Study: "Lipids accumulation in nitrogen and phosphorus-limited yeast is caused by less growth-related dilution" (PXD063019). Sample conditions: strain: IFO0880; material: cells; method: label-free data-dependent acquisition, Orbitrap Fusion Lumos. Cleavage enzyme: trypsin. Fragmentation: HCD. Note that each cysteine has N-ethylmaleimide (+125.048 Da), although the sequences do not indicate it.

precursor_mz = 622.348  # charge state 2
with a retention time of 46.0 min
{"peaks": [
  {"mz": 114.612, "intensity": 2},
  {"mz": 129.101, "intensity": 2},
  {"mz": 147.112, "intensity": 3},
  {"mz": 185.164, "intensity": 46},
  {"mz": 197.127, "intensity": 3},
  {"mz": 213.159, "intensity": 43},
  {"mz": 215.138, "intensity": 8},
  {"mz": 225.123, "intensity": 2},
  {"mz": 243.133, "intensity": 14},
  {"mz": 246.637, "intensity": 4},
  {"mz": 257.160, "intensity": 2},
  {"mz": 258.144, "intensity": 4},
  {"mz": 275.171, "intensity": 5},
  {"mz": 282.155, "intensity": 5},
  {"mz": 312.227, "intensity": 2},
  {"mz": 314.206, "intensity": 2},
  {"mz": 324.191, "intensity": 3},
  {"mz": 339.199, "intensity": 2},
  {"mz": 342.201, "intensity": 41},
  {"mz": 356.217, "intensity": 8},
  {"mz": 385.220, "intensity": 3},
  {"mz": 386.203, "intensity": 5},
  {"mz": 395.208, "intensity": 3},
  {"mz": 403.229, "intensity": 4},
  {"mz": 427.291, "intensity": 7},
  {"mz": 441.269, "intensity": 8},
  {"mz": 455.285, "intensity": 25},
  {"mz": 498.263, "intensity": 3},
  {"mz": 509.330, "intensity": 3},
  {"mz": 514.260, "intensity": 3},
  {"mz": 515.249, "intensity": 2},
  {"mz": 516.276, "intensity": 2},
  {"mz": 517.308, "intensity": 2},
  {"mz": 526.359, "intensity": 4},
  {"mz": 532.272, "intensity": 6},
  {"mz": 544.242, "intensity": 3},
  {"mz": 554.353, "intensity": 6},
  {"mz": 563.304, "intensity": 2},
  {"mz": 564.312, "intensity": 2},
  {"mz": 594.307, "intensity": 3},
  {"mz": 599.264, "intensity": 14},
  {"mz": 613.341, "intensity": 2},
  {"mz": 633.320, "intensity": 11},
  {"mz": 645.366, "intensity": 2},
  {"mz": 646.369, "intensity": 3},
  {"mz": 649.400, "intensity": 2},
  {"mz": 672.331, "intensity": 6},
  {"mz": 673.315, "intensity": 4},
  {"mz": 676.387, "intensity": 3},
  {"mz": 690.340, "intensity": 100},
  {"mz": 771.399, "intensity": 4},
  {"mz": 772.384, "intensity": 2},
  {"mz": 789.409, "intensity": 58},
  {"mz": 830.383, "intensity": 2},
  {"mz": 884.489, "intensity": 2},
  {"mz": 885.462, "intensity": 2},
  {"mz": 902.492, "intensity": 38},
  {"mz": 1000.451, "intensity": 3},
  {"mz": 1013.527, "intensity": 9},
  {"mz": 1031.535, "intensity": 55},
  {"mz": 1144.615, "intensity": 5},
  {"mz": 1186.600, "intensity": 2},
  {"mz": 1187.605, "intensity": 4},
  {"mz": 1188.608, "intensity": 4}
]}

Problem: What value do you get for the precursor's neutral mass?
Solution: 1242.681 Da, i.e. (m/z − 1.00728) × 2.

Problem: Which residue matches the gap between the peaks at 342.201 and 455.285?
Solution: A difference of 113.084 is observed; it matches leucine or isoleucine (L/I), residue mass 113.084.

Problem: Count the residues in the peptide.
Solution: Its length is 11 residues.

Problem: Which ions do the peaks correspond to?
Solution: y1 (147.112), y2 (275.171), y3 (403.229), y4 (532.272), y5 (633.320), y6 (690.340), y7 (789.409), y7++ (395.208), y8 (902.492), y9 (1031.535), y9++ (516.276), y10 (1144.615), b2 (213.159), b3 (342.201), b4 (455.285), b5 (554.353), y1-H2O (129.101), y2-H2O (257.160), y2-NH3 (258.144), y3-H2O (385.220), y3-NH3 (386.203), y4-H2O (514.260), y4-NH3 (515.249), y6-H2O (672.331), y6-NH3 (673.315), y7-H2O (771.399), y7-NH3 (772.384), y8-H2O (884.489), y8-NH3 (885.462), y9-H2O (1013.527), b3-H2O (324.191), a2 (185.164), a3 (314.206), a4 (427.291), a5 (526.359), precursor-H2O++ (613.341), internal-LE-CO (215.138), internal-LE-H2O (225.123), internal-LE (243.133), internal-LEL (356.217)

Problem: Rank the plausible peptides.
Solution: VLELVGTEQQK
Match probability: 99%
Also possible: none close

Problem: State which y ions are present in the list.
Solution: y1, y2, y3, y4, y5, y6, y7, y8, y9 and y10.

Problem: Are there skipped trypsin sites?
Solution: No missed cleavages.

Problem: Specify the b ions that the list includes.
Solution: b2, b3, b4 and b5.